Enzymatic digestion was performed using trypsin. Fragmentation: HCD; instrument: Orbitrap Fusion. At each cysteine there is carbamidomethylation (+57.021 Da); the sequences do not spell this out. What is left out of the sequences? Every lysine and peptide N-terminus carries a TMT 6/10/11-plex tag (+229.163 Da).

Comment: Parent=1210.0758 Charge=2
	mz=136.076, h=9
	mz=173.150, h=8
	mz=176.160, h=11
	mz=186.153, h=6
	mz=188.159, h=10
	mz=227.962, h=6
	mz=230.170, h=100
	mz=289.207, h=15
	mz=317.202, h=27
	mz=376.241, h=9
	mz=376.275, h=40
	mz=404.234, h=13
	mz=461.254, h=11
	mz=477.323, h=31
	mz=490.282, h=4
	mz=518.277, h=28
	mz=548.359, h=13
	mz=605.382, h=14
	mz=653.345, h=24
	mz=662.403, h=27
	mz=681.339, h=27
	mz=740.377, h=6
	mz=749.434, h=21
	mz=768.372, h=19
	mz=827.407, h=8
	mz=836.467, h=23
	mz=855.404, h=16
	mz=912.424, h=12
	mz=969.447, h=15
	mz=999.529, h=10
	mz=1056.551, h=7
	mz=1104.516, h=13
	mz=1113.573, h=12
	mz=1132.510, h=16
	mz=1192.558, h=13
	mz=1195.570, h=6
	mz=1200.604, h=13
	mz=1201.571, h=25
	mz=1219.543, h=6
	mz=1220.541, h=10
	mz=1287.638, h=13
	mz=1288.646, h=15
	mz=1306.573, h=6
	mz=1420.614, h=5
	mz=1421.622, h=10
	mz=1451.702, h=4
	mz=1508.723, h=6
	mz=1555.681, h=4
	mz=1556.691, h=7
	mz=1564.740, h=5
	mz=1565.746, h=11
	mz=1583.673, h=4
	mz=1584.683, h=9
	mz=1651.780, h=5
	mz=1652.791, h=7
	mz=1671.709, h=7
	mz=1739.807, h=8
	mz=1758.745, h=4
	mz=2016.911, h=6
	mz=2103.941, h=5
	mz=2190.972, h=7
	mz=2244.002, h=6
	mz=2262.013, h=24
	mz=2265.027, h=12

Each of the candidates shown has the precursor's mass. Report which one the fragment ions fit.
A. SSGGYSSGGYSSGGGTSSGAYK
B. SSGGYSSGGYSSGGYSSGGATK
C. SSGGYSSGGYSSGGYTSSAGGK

B: SSGGYSSGGYSSGGYSSGGATK. b and y ions matched to peaks: 21 for A, 28 for B and 23 for C.

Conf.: firm, 99%
Identified fragments:
136.076	immonium Y
230.170	tag ion
289.207	a1
317.202	b1
376.241	a2
376.275	y1
404.234	b2
461.254	b3
477.323	y2
490.282	a4
518.277	b4
548.359	y3
605.382	y4
653.345	a5
662.403	y5
681.339	b5
740.377	a6
749.434	y6
768.372	b6
827.407	a7
836.467	y7
855.404	b7
912.424	b8
969.447	b9
999.529	y8
1056.551	y9
1104.516	a10
1113.573	y10
1132.510	b10
1200.604	y11
1219.543	b11
1287.638	y12
1288.646	y12 isotope
1306.573	b12
1420.614	b14
1555.681	a15
1556.691	a15 isotope
1564.740	y15
1583.673	b15
1651.780	y16
1652.791	y16 isotope